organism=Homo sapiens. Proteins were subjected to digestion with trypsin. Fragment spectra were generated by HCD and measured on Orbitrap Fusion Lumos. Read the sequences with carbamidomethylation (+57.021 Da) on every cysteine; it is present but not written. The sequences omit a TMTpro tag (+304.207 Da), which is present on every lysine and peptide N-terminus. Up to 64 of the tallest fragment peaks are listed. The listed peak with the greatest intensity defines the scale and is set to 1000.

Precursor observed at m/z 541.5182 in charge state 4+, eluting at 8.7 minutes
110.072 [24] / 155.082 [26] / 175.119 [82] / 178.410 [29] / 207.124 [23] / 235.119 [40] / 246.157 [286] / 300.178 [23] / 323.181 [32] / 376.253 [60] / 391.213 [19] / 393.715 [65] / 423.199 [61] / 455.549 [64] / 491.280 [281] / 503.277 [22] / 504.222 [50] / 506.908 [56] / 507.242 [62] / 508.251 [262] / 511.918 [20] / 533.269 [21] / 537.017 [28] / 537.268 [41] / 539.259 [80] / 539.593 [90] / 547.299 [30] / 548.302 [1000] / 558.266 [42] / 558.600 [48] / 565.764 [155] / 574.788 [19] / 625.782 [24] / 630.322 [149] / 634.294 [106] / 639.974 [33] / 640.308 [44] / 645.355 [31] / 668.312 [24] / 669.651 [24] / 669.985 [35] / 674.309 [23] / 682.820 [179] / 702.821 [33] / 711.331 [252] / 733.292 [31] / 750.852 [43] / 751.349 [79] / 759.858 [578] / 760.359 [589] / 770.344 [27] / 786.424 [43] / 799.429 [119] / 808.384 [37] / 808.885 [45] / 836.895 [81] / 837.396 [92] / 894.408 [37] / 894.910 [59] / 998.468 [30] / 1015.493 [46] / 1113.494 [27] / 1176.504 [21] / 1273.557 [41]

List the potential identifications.
- ADGPPGPHDGGDRPSAEAR | 0.99

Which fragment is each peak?
110.072 [imm H], 155.082 [int. GP], 175.119 [y1], 207.124 [int. PH-CO], 235.119 [int. PH], 246.157 [y2], 376.253 [b1], 393.715 [y7²⁺], 423.199 [y12³⁺], 455.549 [y13³⁺], 491.280 [b2], 504.222 [int. PGPHD], 506.908 [y15³⁺], 507.242 [y15³⁺+i], 508.251 [y10²⁺], 511.918 [b13³⁺], 533.269 [y5], 537.017 [precursor-H2O⁴⁺], 537.268 [precursor-NH3⁴⁺], 539.259 [y16³⁺], 539.593 [y16³⁺+i], 548.302 [b3], 558.266 [y17³⁺], 558.600 [y17³⁺+i], 565.764 [y11²⁺], 574.788 [b9²⁺], 625.782 [y12-NH3²⁺], 630.322 [y6], 634.294 [y12²⁺], 639.974 [b17³⁺], 640.308 [b17³⁺+i], 645.355 [b4], 674.309 [y13-NH3²⁺], 682.820 [y13²⁺], 702.821 [y14-NH3²⁺], 711.331 [y14²⁺], 750.852 [y15-H2O²⁺], 751.349 [y15-NH3²⁺], 759.858 [y15²⁺], 760.359 [y15²⁺+i], 786.424 [y7], 799.429 [b6], 808.384 [y16²⁺], 808.885 [y16²⁺+i], 836.895 [y17²⁺], 837.396 [y17²⁺+i], 894.408 [y18²⁺], 894.910 [y18²⁺+i], 998.468 [y10-NH3], 1015.493 [y10], 1113.494 [y11-NH3]

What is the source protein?
TBC1 domain family member 10B (TBC1D10B, Q4KMP7), residues 785 to 803.